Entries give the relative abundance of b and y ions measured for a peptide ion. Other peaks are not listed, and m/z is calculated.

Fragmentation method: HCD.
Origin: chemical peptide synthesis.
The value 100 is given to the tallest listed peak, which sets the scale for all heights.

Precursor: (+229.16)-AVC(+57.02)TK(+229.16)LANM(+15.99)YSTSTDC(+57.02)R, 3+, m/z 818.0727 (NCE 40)
335.150 [100][y2+]  175.119 [23][y1+]  301.207 [23][b1+]  658.892 [23][b8++]  509.810 [17][b5++]
601.870 [15][b7++]  400.276 [12][b2+]  566.352 [12][b6++]  638.256 [9][y5+]  560.306 [7][b3+]
989.399 [7][y8+]  826.336 [6][y7+]  661.354 [5][b4+]  450.177 [4][y3+]  739.304 [4][y6+]
551.224 [3][y4+]  732.409 [3][b9++]  857.457 [2][b11++]  1018.612 [2][b5+]  1131.696 [2][b6+]
1202.733 [2][b7+]  1316.776 [1][b8+]

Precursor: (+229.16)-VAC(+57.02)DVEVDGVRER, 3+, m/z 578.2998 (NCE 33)
308.680 [100][y5++]  675.333 [49][b4+]  529.783 [40][y9++]  1117.540 [27][b8+]  415.728 [20][y7++]
903.444 [19][b6+]  175.119 [14][y1+]  774.402 [13][b5+]  702.830 [12][y12++]  779.890 [12][b12++]
616.353 [9][y5+]  329.239 [7][b1+]  715.369 [7][b11++]  400.276 [6][b2+]  731.379 [5][y6+]
560.306 [4][b3+]  304.162 [3][y2+]  366.193 [3][y6++]  460.263 [3][y3+]  480.249 [3][y8++]
587.297 [2][y10++]  667.312 [2][y11++]  830.448 [2][y7+]  959.490 [2][y8+]  1002.513 [2][b7+]

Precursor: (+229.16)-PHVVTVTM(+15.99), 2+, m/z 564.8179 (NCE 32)
166.053 [100][y1+]  267.101 [79][y2+]  763.466 [51][b5+]  662.419 [49][b4+]  563.350 [47][b3+]
464.282 [42][b2+]  382.237 [23][b5++]  862.535 [23][b6+]  331.713 [16][b4++]  963.582 [6][b7+]
366.169 [4][y3+]  482.295 [4][b7++]

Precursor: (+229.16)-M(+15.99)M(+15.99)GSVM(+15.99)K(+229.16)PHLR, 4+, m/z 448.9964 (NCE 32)
513.808 [100][y6++]  522.315 [93][y4+]  440.290 [73][y5++]  563.342 [65][y7++]  377.206 [47][b1+]
261.661 [33][y4++]  668.294 [22][b4+]  606.858 [21][y8++]  635.369 [17][y9++]  425.262 [16][y3+]
175.119 [15][y1+]  375.897 [13][y7+++]  581.262 [13][b3+]  288.203 [10][y2+]  524.241 [8][b2+]
540.289 [8][b10+++]  342.874 [7][y6+++]  767.363 [7][b5+]  213.135 [5][y3++]  404.908 [5][y8+++]
293.862 [2][y5+++]  423.915 [2][y9+++]  502.594 [2][b9+++]

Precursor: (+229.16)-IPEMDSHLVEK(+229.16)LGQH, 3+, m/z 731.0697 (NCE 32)
343.254 [100][b1+]  520.258 [74][b7++]  156.077 [71][y1+]  1018.566 [46][b14++]  924.977 [45][y14++]
815.417 [42][b5+]  902.449 [38][b6+]  940.541 [36][y6+]  1039.610 [34][y7+]  688.896 [29][y10++]
926.026 [26][b12++]  869.484 [22][b11++]  454.241 [20][y4+]  341.157 [18][y3+]  1152.694 [17][y8+]
626.334 [14][b9++]  811.499 [14][y5+]  690.855 [10][b10++]  954.537 [7][b13++]  406.253 [6][y5++]
569.350 [6][b3+]  645.380 [6][y9++]  470.774 [4][y6++]

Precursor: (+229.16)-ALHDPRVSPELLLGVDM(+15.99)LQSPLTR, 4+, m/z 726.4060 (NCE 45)
666.377 [100][b4+]  779.451 [19][b12++]  573.336 [14][y5+]  486.303 [11][y4+]  701.394 [11][y6+]
722.909 [11][b11++]  175.119 [10][y1+]  301.207 [10][b1+]  414.291 [9][b2+]  814.478 [7][y7+]
551.350 [5][b3+]  276.167 [3][y2+]  333.692 [1][b4++]  389.251 [1][y3+]  835.993 [1][b13++]
1331.727 [1][b10+]